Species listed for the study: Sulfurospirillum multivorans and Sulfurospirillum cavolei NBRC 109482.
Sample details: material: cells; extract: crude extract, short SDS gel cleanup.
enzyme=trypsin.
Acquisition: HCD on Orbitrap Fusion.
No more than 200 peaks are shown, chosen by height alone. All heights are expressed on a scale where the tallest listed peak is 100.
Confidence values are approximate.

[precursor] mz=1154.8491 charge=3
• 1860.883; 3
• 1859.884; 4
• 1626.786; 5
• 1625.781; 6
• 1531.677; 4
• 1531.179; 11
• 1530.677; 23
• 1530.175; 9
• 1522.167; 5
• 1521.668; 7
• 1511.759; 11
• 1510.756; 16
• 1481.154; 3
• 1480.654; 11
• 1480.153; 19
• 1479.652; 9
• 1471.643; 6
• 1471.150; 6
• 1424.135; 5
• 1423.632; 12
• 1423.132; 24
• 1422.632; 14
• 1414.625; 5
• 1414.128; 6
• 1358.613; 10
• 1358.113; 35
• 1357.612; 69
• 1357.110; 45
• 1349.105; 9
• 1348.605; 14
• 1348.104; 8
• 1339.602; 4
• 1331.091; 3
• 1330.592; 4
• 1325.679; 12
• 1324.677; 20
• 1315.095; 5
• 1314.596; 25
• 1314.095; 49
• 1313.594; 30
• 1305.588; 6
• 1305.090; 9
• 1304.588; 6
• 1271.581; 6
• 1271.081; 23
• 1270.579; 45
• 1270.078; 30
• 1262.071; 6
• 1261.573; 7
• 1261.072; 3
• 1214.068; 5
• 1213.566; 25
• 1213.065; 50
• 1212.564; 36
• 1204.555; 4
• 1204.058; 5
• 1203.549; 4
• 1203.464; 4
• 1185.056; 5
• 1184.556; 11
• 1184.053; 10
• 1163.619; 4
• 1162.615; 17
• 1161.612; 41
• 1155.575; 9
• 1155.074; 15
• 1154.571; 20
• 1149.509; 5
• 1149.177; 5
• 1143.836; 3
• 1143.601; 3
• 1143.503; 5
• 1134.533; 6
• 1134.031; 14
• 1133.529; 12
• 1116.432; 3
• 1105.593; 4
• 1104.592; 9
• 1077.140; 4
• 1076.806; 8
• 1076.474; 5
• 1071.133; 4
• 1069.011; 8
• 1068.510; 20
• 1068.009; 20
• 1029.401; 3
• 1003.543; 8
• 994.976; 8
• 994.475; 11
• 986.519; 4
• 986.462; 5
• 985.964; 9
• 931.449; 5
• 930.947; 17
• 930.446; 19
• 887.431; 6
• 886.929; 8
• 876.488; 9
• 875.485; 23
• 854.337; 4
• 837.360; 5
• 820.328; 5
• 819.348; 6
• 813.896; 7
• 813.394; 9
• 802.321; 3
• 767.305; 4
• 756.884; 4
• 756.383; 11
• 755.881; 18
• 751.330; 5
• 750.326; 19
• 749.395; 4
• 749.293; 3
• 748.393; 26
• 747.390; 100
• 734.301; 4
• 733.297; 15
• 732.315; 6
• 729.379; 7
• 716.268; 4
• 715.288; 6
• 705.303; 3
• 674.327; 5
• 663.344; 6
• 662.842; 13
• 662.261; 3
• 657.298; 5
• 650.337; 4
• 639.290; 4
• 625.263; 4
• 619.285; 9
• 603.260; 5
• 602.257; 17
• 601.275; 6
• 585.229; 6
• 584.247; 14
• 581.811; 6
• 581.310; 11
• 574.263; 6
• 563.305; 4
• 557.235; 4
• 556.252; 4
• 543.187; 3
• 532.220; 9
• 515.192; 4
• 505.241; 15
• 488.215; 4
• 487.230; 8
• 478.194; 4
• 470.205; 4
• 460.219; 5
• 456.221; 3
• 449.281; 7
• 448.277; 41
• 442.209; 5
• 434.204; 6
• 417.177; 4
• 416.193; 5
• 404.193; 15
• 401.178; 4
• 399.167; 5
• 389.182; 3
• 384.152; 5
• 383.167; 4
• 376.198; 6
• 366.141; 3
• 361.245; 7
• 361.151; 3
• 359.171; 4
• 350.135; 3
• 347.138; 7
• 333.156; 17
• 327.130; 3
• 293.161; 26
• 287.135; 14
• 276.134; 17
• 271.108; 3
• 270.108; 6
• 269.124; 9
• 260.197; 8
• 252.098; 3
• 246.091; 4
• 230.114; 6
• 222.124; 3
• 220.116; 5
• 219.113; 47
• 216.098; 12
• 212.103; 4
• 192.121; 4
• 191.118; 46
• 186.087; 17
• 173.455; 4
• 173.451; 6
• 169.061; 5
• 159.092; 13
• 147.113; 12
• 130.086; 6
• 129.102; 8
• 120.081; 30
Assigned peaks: 147.113 (y1), 260.197 (y2), 361.245 (y3), 448.277 (y4), 563.305 (y5), 650.337 (y6), 747.390 (y7), 875.485 (y8), 1003.543 (y9), 1104.592 (y10), 1161.612 (y11), 581.310 (y11++), 1324.677 (y12), 662.842 (y12++), 1510.756 (y13), 755.881 (y13++), 1625.781 (y14), 813.394 (y14++), 886.929 (y15++), 1859.884 (y16), 930.446 (y16++), 994.475 (y17++), 1068.009 (y18++), 1133.529 (y19++), 1184.053 (y20++), 1212.564 (y21++), 1270.078 (y22++), 1313.594 (y23++), 1357.110 (y24++), 1422.632 (y25++), 1479.652 (y26++), 1530.175 (y27++), 219.113 (b2), 276.134 (b3), 404.193 (b4), 505.241 (b5), 619.285 (b6), 750.326 (b7), 837.360 (b8), 129.102 (y1-H2O), 130.086 (y1-NH3), 729.379 (y7-H2O), 986.519 (y9-NH3), 1143.601 (y11-H2O), 985.964 (y17-NH3++), 1203.549 (y21-H2O++), 1261.072 (y22-H2O++), 1261.573 (y22-NH3++), 1304.588 (y23-H2O++), 1348.104 (y24-H2O++), 1414.128 (y25-NH3++), 1471.150 (y26-NH3++), 1521.668 (y27-NH3++), 487.230 (b5-H2O), 488.215 (b5-NH3), 601.275 (b6-H2O), 602.257 (b6-NH3), 732.315 (b7-H2O), 733.297 (b7-NH3), 819.348 (b8-H2O), 820.328 (b8-NH3), 191.118 (a2), 376.198 (a4), 1149.177 (p-NH3+++), 186.087 (internal GQ), 212.103 (internal QT-H2O), 216.098 (internal TN), 230.114 (internal QT), 246.091 (internal NM), 269.124 (internal GQT-H2O), 287.135 (internal GQT), 333.156 (internal FGQ), 347.138 (internal TNM), 350.135 (internal SFD), 401.178 (internal GQTN), 434.204 (internal FGQT), 478.194 (internal QSFD), 120.081 (immonium F), 159.092 (immonium W), 192.121 (a2 iso1), 220.116 (b2 iso1), 449.281 (y4 iso1), 581.811 (y11++ iso1), 603.260 (b6-NH3 iso1), 663.344 (y12++ iso1), 734.301 (b7-NH3 iso1), 748.393 (y7 iso1), 749.395 (y7 iso2), 751.330 (b7 iso1), 756.383 (y13++ iso1), 756.884 (y13++ iso2), 813.896 (y14++ iso1), 876.488 (y8 iso1), 887.431 (y15++ iso1), 930.947 (y16++ iso1), 931.449 (y16++ iso2), 986.462 (y17-NH3++ iso1), 994.976 (y17++ iso1), 1068.510 (y18++ iso1), 1069.011 (y18++ iso2), 1105.593 (y10 iso1), 1134.031 (y19++ iso1), 1134.533 (y19++ iso2), 1149.509 (p-NH3+++ iso1), 1162.615 (y11 iso1), 1163.619 (y11 iso2), 1184.556 (y20++ iso1), 1185.056 (y20++ iso2), 1204.058 (y21-H2O++ iso1), 1204.555 (y21-H2O++ iso2), 1213.065 (y21++ iso1), 1213.566 (y21++ iso2), 1214.068 (y21++ iso3), 1262.071 (y22-NH3++ iso1), 1270.579 (y22++ iso1), 1271.081 (y22++ iso2), 1271.581 (y22++ iso3), 1305.090 (y23-H2O++ iso1), 1305.588 (y23-H2O++ iso2), 1314.095 (y23++ iso1), 1314.596 (y23++ iso2), 1315.095 (y23++ iso3), 1325.679 (y12 iso1), 1348.605 (y24-H2O++ iso1), 1349.105 (y24-H2O++ iso2), 1357.612 (y24++ iso1), 1358.113 (y24++ iso2), 1358.613 (y24++ iso3), 1414.625 (y25-NH3++ iso1), 1423.132 (y25++ iso1), 1423.632 (y25++ iso2), 1424.135 (y25++ iso3), 1471.643 (y26-NH3++ iso1), 1480.153 (y26++ iso1), 1480.654 (y26++ iso2), 1481.154 (y26++ iso3), 1511.759 (y13 iso1), 1522.167 (y27-NH3++ iso1), 1530.677 (y27++ iso1), 1531.179 (y27++ iso2), 1531.677 (y27++ iso3), 1626.786 (y14 iso1), 1860.883 (y16 iso1)
Best candidate: AFGQTNMSSN(deam)GTMFQSFDWYGTQKPSDSTIK
Certainty: near certain
Modified residues: deamidation on N10
Monoisotopic mass: 3461.5180 Da
Mass error: +2.1 ppm
Bonds covered: 29 of 30